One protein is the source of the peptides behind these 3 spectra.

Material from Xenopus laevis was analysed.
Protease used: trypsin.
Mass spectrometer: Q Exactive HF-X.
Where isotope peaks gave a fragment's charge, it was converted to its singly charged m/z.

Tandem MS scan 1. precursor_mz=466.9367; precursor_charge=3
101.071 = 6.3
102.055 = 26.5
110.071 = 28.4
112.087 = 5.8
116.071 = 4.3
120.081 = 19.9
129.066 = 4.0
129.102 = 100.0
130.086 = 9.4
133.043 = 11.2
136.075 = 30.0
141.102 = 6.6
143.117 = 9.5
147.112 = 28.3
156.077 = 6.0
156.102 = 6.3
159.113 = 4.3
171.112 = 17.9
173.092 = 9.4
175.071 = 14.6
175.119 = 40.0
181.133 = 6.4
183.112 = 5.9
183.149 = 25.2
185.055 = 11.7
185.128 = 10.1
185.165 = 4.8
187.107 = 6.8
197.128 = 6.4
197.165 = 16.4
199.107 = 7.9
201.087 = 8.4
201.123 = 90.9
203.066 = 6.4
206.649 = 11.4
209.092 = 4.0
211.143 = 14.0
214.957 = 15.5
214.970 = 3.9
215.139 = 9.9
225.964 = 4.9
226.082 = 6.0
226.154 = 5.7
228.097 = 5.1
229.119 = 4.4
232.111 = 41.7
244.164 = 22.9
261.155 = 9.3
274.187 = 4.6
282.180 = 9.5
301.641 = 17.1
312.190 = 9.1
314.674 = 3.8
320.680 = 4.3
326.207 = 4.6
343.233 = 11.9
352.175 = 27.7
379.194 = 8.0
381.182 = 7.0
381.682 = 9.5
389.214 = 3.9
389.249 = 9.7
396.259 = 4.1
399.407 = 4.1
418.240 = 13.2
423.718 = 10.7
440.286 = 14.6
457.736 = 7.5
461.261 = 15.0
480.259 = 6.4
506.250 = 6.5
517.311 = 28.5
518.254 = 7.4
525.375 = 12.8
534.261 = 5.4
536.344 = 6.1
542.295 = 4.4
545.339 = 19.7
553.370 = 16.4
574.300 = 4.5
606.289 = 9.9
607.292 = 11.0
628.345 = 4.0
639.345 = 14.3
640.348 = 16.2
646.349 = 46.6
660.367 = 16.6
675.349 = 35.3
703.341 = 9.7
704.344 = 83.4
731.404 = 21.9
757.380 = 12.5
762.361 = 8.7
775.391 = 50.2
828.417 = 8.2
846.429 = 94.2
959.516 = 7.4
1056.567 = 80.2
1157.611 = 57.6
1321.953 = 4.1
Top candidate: KITPIAEEVRDK (prob. 99%)
Peak annotations: 102.06: imm(E), 112.09: imm(R-NH3), 129.10: y1-H2O+, 130.09: y1-NH3+, 147.11: y1+, 282.18: int(PIA), 312.19: int(ITP), 314.67: y5-H2O++, 326.21: b3-NH3+, 343.23: b3+, 379.19: y6-H2O++, 418.24: y3+, 423.72: y7++, 440.29: b4+, 461.26: parent-NH3+++, 480.26: y8++, 517.31: y4+, 525.38: a5+, 536.34: b5-NH3+, 553.37: b5+, 628.35: y5-H2O+, 646.35: y5+, 757.38: y6-H2O+, 775.39: y6+, 828.42: y7-H2O+, 846.43: y7+, 959.52: y8+, 1056.57: y9+, 1157.61: y10+

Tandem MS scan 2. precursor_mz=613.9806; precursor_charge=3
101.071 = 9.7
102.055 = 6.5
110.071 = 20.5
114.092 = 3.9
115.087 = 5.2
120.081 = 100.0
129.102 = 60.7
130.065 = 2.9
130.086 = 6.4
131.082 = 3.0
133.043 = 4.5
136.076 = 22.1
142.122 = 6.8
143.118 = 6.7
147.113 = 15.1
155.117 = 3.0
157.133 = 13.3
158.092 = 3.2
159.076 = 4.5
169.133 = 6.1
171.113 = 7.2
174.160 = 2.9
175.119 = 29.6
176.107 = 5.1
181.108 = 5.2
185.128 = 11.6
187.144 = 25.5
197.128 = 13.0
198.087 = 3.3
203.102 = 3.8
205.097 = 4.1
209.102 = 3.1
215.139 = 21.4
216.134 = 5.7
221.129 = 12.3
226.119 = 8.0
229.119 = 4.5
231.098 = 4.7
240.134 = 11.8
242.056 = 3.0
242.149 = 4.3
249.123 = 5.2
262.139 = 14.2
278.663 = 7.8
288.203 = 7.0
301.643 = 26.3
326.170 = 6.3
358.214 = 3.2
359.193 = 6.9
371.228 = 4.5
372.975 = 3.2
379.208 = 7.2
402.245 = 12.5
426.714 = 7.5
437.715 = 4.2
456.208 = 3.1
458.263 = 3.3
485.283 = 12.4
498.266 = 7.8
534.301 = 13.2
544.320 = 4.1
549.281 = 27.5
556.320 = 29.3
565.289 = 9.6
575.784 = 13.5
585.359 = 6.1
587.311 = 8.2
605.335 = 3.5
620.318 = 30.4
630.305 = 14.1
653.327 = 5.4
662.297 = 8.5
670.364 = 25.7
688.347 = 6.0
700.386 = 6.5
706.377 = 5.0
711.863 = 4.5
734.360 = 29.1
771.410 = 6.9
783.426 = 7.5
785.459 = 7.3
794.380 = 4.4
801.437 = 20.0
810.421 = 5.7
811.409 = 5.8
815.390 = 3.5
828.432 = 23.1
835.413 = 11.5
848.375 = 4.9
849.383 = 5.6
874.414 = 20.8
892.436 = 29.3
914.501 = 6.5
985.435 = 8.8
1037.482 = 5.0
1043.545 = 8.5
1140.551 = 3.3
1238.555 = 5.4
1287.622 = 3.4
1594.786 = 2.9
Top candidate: ITEKLDTFGTNAM[Oxidation]NLR (prob. 99%)
Peak annotations: 102.06: imm(E), 120.08: imm(F), 158.09: y1-NH3+, 175.12: y1+, 187.14: a2+, 197.13: b2-H2O+, 215.14: b2+, 288.20: y2+, 326.17: b3-H2O+, 359.19: int(TEK), 371.23: int(EKL), 402.25: y3+, 437.72: y8-H2O++, 458.26: int(KLDT), 485.28: y4-CH4SO+, 549.28: y4+, 556.32: y5-CH4SO+, 585.36: b5+, 620.32: y5+, 670.36: y6-CH4SO+, 700.39: b6+, 734.36: y6+, 771.41: y7-CH4SO+, 783.43: b7-H2O+, 801.44: b7+, 828.43: y8-CH4SO+, 835.41: y7+, 874.41: y8-H2O+, 892.44: y8+, 1140.55: y10+, 1238.56: y11-NH3+

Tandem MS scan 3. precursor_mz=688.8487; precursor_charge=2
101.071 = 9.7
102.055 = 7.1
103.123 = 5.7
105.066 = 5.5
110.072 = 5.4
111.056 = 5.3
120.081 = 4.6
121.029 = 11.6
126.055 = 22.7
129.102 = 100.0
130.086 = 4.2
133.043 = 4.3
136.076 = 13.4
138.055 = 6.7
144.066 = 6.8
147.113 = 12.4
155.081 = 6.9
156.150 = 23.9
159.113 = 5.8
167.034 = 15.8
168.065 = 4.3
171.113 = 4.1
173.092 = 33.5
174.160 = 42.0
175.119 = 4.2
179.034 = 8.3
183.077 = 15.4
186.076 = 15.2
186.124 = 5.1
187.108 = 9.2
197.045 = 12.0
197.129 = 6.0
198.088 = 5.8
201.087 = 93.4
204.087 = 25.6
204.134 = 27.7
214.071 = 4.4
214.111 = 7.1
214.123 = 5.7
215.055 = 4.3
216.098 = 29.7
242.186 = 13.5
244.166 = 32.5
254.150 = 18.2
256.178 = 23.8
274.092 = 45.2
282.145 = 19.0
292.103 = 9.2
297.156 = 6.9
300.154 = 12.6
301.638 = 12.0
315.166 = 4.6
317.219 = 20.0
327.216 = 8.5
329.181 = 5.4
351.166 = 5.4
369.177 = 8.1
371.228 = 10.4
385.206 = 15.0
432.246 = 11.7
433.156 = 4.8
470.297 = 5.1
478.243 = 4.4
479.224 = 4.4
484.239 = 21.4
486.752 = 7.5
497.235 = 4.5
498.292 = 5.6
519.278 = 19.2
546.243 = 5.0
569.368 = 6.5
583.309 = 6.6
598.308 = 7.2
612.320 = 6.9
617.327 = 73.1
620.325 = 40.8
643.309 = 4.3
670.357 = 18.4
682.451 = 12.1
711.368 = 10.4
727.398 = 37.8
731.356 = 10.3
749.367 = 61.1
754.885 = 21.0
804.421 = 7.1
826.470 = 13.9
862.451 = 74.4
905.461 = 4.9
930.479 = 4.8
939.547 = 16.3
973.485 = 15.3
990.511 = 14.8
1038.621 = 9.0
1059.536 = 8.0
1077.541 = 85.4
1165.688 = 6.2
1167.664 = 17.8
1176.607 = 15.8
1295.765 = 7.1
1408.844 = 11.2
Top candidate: EAVSQLETSDLGK (prob. 99%)
Peak annotations: 101.07: imm(Q), 102.06: a1+, 129.10: y1-H2O+, 130.09: y1-NH3+, 147.11: y1+, 173.09: a2+, 183.08: b2-H2O+, 186.12: y2-H2O+, 187.11: y2-NH3+, 201.09: b2+, 204.13: y2+, 282.15: b3-H2O+, 297.16: int(VSQ-H2O), 300.15: b3+, 315.17: int(VSQ), 317.22: y3+, 329.18: int(SQL), 369.18: b4-H2O+, 432.25: y4+, 433.16: int(ETSD), 486.75: y9-H2O++, 497.24: b5-H2O+, 519.28: y5+, 620.33: y6+, 731.36: y7-H2O+, 749.37: y7+, 862.45: y8+, 973.49: y9-NH3+, 990.51: y9+, 1059.54: y10-H2O+, 1077.54: y10+, 1176.61: y11+

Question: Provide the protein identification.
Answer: Apolipoprotein A-I precursor (apoa1.S, Q7SZA1).

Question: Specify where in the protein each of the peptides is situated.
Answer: EAVSQLETSDLGK (51-63), ITEKLDTFGTNAMNLR (69-84), KITPIAEEVRDK (156-167).

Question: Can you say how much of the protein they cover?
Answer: Covered residues: 41/260 (16%).